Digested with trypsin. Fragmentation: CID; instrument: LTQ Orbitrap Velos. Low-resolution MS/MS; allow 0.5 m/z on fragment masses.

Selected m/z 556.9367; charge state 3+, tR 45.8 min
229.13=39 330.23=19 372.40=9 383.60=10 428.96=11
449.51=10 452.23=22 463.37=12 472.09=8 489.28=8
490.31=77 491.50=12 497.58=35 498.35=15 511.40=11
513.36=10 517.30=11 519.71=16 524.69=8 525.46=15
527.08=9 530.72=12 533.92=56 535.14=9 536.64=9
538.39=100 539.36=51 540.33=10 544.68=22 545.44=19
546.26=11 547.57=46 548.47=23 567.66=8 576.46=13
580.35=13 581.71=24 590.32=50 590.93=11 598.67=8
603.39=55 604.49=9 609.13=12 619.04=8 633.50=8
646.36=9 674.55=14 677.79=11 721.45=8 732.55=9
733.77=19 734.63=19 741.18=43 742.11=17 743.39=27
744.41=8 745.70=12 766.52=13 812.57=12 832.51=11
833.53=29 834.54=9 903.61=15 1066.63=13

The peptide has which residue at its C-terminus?
Arginine, written R.

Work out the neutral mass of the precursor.
1667.788 Da, obtained as 3 × (m/z − 1.00728).

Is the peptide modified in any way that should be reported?
None to report.

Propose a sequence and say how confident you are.
RGEFLANDYLGEER
Match probability: 0.99

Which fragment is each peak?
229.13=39[n/a] 330.23=19[n/a] 372.40=9[n/a] 383.60=10[n/a] 428.96=11[n/a]
449.51=10[n/a] 452.23=22[b8(2+)] 463.37=12[n/a] 472.09=8[n/a] 489.28=8[y8-H2O(2+)]
490.31=77[y4 or b4] 491.50=12[n/a] 497.58=35[n/a] 498.35=15[n/a] 511.40=11[n/a]
513.36=10[n/a] 517.30=11[n/a] 519.71=16[n/a] 524.69=8[n/a] 525.46=15[n/a]
527.08=9[n/a] 530.72=12[n/a] 533.92=56[y9(2+) or b9(2+)] 535.14=9[n/a] 536.64=9[n/a]
538.39=100[n/a] 539.36=51[n/a] 540.33=10[n/a] 544.68=22[n/a] 545.44=19[n/a]
546.26=11[n/a] 547.57=46[n/a] 548.47=23[n/a] 567.66=8[n/a] 576.46=13[n/a]
580.35=13[n/a] 581.71=24[n/a] 590.32=50[y10(2+) or b10(2+)] 590.93=11[n/a] 598.67=8[n/a]
603.39=55[y5 or b5] 604.49=9[n/a] 609.13=12[n/a] 619.04=8[b11(2+)] 633.50=8[n/a]
646.36=9[n/a] 674.55=14[b12-H2O(2+) or b6] 677.79=11[n/a] 721.45=8[n/a] 732.55=9[n/a]
733.77=19[n/a] 734.63=19[n/a] 741.18=43[n/a] 742.11=17[n/a] 743.39=27[n/a]
744.41=8[n/a] 745.70=12[n/a] 766.52=13[y6] 812.57=12[n/a] 832.51=11[n/a]
833.53=29[n/a] 834.54=9[n/a] 903.61=15[n/a] 1066.63=13[y9 or b9]

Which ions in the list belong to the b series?
b8 and b11.

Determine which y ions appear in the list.
y6.

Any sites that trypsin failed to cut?
Yes, 1: after R1.

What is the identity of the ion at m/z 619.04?
m/z 619.04 is assigned as b11(2+), that is, the first 11 residues (RGEFLANDYLG), charge 2+.